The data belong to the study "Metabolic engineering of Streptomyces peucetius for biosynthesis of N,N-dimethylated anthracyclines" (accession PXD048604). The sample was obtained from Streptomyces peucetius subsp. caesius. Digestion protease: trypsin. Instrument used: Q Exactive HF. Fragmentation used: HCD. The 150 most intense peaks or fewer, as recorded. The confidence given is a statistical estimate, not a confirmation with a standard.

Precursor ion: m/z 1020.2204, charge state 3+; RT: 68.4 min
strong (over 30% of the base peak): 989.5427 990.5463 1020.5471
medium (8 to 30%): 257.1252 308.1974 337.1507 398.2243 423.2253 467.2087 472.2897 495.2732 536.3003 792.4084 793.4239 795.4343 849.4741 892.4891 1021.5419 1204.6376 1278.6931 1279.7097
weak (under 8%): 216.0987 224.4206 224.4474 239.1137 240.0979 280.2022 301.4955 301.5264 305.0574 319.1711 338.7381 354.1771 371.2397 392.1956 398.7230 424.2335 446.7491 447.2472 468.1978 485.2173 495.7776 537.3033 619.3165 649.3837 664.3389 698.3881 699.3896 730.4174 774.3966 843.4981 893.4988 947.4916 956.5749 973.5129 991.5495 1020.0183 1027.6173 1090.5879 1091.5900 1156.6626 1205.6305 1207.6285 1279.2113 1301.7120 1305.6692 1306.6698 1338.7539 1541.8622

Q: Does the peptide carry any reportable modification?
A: No modifications to list.

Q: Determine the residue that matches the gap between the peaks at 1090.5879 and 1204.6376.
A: They sit 114.0497 apart, and that matches asparagine (N) (residue mass 114.0429).

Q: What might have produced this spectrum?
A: QQPMPPLPPLDLLAELTNTPPPPETPVR
Confidence: 0.99
Other contenders: none found

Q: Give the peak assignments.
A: 989.5427 [y9], 990.5463 [y9 13C], 495.2732 [y9^2], 337.1507 [b3-NH3], 892.4891 [y8], 795.4343 [y7], 257.1252 [b2], 423.2253 [int(PPLD)], 398.2243 [y7^2], 472.2897 [y4], 1204.6376 [y11], 792.4084 [b7], 308.1974 [int(PPL)], 467.2087 [b4-H2O], 1279.7097 [y24-NH3^2 13C], 1278.6931 [y24-H2O^2], 239.1137 [b2-H2O], 446.7491 [y8^2], 991.5495 [y9 13C2], 216.0987 [int(TN)], 240.0979 [b2-NH3], 774.3966 [y14^2], 485.2173 [b4], 698.3881 [y6], 1305.6692 [y12], 1090.5879 [y10], 1279.2113 [y24-NH3^2], 495.7776 [y9^2 13C], 893.4988 [y8 13C], 371.2397 [y3], 398.7230 [y7^2 13C], 468.1978 [b4-NH3], 1306.6698 [y12 13C], 1205.6305 [y11 13C], 447.2472 [y8^2 13C], 1091.5900 [y10 13C], 354.1771 [b3], 699.3896 [y6 13C]

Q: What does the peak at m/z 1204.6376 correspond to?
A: It is y11 at m/z 1204.6376: the last 11 residues (NTPPPPETPVR), charge 1+.

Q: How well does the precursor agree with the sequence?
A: Error +6.0 ppm vs. calculated m/z 1020.2142.

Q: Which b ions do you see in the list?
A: b2, b3, b4 and b7.